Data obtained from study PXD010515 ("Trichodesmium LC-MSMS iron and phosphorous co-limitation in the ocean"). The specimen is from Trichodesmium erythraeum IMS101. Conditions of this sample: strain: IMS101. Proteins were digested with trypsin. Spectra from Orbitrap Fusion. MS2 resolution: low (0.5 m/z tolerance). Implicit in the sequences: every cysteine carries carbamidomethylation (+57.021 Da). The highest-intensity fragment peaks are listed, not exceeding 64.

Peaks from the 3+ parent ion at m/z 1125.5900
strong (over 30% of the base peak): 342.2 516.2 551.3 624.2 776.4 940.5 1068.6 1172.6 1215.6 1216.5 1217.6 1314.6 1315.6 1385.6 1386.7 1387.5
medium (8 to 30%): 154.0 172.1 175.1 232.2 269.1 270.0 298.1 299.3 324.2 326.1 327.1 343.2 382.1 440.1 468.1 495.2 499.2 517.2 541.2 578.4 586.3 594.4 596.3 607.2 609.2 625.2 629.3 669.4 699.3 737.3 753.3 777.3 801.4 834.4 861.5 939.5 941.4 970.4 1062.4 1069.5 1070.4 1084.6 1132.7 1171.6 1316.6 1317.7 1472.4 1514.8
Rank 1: EKLPPTQAEPLSPYGPGNLAVFEYFLPMIR (fairly high, 90%)
Modified residues: none
Elemental formula: C159H240N36O43S
Calculated mass: 3373.7421 Da
Bonds covered: 10 of 29
Source protein: Heavy-metal chelation domain-containing protein (Tery_4584, Q10W14)
Residues: 99-128
Taxon: Trichodesmium erythraeum
Observed mass: 3373.748 Da
Order taken from the database: E1-P4, P5-L19, P27-I29
Labelled peaks: 175.1 -> y1 | 516.2 -> y4 | 629.3 -> y5 | 776.4 -> y6 | 939.5 -> y7 | 1068.6 -> y8 | 1215.6 -> y9 | 1314.6 -> y10 | 1385.6 -> y11 | 468.1 -> b4 | 499.2 -> y4-NH3 | 517.2 -> y4 13C | 777.3 -> y6 13C | 1216.5 -> y9 13C | 1315.6 -> y10 13C